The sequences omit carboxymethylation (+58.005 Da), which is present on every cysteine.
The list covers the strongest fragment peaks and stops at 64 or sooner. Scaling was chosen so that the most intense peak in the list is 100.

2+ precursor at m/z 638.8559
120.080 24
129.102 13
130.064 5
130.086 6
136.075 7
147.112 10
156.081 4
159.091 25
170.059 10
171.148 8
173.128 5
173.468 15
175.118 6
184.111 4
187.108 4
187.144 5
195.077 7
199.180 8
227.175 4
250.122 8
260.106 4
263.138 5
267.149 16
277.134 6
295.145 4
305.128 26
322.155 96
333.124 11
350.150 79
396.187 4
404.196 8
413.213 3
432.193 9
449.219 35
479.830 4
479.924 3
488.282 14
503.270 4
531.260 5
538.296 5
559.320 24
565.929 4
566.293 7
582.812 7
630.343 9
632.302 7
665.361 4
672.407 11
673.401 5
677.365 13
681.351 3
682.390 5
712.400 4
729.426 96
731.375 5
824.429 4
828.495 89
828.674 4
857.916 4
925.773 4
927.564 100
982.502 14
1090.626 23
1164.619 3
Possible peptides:
1) WYVVGLAGNAVK: 99%
Modified residues: none
Precursor error: -0.2 ppm
Backbone bonds with an ion: 8 of 11
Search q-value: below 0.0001
Precursor neutral mass: 1275.697 Da
Stretches of unproven order: G8-V11
Ions assigned: 129.102 is y(1)-H2O; 130.086 is y(1)-NH3; 136.075 is Imm-Y; 147.112 is y(1); 159.091 is Imm-W; 263.138 is YV internal; 322.155 is a(2); 350.150 is b(2); 449.219 is b(3); 488.282 is y(5); 559.320 is y(6); 630.343 is p-NH3 2+; 672.407 is y(7); 712.400 is y(8)-NH3; 729.426 is y(8); 828.495 is y(9); 927.564 is y(10); 1090.626 is y(11)

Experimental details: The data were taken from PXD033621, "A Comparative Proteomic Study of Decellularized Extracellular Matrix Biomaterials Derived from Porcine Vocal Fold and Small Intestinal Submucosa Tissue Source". Sampled organism(s): Sus scrofa. The sample: material: vocal fold; treatment: native (not decellularized). Peptides were generated by digestion with trypsin. Run on Orbitrap Fusion.